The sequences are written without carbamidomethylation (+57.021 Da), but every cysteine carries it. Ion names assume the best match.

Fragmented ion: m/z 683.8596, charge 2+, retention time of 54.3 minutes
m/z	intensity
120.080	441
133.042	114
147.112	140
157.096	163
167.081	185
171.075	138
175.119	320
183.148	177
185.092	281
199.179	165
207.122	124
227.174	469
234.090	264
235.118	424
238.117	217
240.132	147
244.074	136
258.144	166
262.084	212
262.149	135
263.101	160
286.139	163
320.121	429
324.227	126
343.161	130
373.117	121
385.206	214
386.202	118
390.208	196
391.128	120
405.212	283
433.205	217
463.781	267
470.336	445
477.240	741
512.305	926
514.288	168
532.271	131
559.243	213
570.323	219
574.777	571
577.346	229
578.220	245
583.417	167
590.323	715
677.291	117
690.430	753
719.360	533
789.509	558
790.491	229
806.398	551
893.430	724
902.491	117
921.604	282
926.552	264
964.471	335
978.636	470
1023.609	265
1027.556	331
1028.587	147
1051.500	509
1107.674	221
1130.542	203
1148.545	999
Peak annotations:
175.119: y1 +R
577.346: y5
690.430: y6 +L
926.552: y8 +HV
463.781: y8(2+)
1023.609: y9 +P
512.305: y9(2+)
578.220: b5
677.291: b6 +V
120.080: F immonium
Sequence: [Acetyl]-ADDPHVLAFLAR (0.99)
Monoisotopic mass: 1365.7041 Da | Precursor mass error: +0.4 ppm | Bonds covered: 6 of 11 | Protein: BTB domain-containing protein (C25A11.2, Q18140) | Precursor neutral mass: 1365.705 Da | Residues whose order the peaks leave open: A1-D3, A8-A11

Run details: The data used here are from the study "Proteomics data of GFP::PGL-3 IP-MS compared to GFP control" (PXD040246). The biological material was derived from Caenorhabditis elegans. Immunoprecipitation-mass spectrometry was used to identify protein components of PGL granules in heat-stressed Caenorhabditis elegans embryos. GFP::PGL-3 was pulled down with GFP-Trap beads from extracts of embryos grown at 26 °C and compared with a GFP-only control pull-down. The protease here was trypsin. Precursors were fragmented using HCD; instrument: Orbitrap Exploris 480.